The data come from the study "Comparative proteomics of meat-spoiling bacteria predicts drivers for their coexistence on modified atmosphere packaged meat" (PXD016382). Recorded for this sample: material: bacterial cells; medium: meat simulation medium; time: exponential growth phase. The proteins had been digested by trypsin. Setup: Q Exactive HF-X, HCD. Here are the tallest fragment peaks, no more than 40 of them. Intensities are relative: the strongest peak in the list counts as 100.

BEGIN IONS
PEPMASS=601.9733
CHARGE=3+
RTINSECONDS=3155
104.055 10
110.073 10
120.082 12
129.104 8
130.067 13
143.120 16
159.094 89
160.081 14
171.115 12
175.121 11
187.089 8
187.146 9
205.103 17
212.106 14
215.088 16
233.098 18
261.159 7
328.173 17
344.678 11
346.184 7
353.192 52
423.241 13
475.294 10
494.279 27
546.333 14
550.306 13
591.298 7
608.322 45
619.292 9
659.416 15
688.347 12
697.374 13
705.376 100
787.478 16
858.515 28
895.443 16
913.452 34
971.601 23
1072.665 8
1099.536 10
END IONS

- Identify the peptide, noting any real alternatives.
  1. VAELHFSEWPNATFR | very strong

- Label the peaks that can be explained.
  y6: 705.376
Imm-W: 159.094
y6(2+): 353.192
y5: 608.322
b8: 913.452
y4: 494.279
b8-H2O: 895.443
a2: 143.120
int PN: 212.106
b5: 550.306
b6: 697.374
y3: 423.241
Imm-F: 120.082
b2: 171.115
y6-NH3: 688.347
y6-NH3(2+): 344.678
y1: 175.121
b9: 1099.536
Imm-H: 110.073
y10-NH3(2+): 619.292
y5-NH3: 591.298
Further peaks fit a co-eluting peptide: MTLAQLATLNK (2+, m/z 602.35): b2 233.098, y2 261.159, b3 346.184, y4 475.294, y5 546.333, y6 659.416, y7 787.478, y8 858.515, y9 971.601